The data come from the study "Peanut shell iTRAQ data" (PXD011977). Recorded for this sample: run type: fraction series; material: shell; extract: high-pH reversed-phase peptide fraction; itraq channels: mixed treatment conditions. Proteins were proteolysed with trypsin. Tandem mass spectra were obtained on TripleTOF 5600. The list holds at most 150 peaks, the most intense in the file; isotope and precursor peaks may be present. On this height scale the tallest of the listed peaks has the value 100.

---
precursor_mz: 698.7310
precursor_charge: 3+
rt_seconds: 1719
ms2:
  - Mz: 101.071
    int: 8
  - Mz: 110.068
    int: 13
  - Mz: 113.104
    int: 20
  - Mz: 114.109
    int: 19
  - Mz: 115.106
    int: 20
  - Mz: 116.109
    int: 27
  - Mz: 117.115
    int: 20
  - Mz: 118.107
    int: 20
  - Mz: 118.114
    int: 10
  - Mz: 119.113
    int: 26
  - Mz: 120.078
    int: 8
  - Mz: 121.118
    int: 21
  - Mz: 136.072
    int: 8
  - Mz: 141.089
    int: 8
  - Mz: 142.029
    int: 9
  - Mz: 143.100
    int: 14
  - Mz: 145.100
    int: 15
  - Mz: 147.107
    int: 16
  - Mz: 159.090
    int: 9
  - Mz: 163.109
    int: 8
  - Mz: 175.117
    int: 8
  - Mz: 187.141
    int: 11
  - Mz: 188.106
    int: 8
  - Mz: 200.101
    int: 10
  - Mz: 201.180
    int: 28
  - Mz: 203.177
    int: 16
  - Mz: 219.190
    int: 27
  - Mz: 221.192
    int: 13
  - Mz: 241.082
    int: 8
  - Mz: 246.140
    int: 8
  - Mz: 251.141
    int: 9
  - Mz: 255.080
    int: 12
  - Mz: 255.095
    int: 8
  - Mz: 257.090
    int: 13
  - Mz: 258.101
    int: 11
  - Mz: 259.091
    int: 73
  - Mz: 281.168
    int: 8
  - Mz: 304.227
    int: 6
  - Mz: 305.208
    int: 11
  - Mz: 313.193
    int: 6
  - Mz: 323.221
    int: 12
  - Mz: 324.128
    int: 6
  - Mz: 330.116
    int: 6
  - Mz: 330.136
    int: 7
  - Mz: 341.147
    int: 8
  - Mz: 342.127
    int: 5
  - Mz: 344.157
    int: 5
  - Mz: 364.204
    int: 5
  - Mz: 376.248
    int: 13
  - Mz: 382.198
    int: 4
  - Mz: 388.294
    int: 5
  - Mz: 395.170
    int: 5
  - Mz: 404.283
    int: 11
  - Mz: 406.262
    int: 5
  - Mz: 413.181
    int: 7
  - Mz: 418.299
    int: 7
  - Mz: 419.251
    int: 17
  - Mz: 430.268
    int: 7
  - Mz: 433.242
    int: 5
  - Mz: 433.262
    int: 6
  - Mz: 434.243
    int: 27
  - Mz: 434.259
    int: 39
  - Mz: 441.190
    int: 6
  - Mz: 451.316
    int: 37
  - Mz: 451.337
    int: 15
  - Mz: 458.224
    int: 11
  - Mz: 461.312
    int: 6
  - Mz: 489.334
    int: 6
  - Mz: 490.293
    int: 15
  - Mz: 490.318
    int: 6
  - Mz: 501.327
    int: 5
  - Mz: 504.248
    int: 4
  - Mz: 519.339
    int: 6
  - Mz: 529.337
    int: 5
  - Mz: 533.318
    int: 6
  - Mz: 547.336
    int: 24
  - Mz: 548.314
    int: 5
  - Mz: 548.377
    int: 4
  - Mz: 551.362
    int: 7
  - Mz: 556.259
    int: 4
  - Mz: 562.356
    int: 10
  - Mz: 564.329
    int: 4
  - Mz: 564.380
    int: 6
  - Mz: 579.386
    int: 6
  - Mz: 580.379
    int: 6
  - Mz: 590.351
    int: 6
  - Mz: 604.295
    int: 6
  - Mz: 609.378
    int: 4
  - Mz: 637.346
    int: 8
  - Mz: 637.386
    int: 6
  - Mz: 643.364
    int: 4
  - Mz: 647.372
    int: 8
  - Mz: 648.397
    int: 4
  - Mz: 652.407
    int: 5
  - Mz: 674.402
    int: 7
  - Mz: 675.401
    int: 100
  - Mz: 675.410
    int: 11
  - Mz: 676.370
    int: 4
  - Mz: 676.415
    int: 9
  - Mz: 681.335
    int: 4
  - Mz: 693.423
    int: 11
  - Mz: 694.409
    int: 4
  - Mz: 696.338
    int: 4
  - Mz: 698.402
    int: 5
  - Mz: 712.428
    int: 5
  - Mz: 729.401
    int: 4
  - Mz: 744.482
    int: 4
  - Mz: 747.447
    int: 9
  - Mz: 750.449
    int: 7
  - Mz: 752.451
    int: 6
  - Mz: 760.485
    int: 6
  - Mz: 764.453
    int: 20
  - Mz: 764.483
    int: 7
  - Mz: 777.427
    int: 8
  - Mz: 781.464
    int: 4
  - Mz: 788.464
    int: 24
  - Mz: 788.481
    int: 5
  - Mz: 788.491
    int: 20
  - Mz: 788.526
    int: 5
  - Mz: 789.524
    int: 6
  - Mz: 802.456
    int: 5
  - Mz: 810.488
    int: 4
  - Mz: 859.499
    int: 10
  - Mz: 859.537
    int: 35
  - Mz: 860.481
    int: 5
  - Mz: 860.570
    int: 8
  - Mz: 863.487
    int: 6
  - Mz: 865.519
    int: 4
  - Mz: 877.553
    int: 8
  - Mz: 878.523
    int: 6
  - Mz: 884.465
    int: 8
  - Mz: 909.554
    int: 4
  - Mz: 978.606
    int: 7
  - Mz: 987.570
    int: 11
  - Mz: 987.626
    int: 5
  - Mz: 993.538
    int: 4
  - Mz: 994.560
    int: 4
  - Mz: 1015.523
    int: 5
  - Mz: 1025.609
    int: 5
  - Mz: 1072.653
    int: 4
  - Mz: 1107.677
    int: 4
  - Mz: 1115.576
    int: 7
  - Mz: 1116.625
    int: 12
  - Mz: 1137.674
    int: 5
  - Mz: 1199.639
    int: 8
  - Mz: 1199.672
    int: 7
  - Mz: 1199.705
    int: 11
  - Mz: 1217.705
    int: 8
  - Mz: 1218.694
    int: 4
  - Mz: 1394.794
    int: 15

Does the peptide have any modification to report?
Yes, it is modified: an iTRAQ 8-plex tag on the N-terminus and an iTRAQ 8-plex tag on K13.

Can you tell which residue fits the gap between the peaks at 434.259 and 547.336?
Difference 113.077, in line with leucine or isoleucine (L/I) (residue mass 113.084).

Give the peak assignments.
451.316: y1 +K(itraq8), 579.386: y2 +Q, 693.423: y3 +N, 764.453: y4 +A, 877.553: y5 +I, 978.606: y6 +T, 434.259: b1 +(itraq8)-E, 547.336: b2 +L, 675.401: b3 +Q, 788.491: b4 +L, 859.537: b5 +A, 987.570: b6 +Q, 1116.625: b7 +E, 562.356: y2-NH3, 675.410: y3-H2O, 747.447: y4-NH3, 1217.705: y8-H2O, 529.337: b2-H2O, 1199.672: b8-H2O, 406.262: a1, 519.339: a2, 101.071: imm(Q), 113.104: tag reporter, 114.109: tag reporter, 115.106: tag reporter, 116.109: tag reporter, 117.115: tag reporter, 118.107: tag reporter, 118.114: tag reporter, 119.113: tag reporter, 121.118: tag reporter, 676.415: y3-H2O isotope

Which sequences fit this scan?
1. (itraq8)-ELQLAQETIANQK(itraq8) 99%

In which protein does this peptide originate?
WIT1/2 N-terminal helical bundle domain-containing protein (Ahy_A03g016214, A0A445E2K3), residues 1212 to 1224 (shared; other genes: 1).

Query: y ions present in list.
y1, y2, y3, y4, y5 and y6.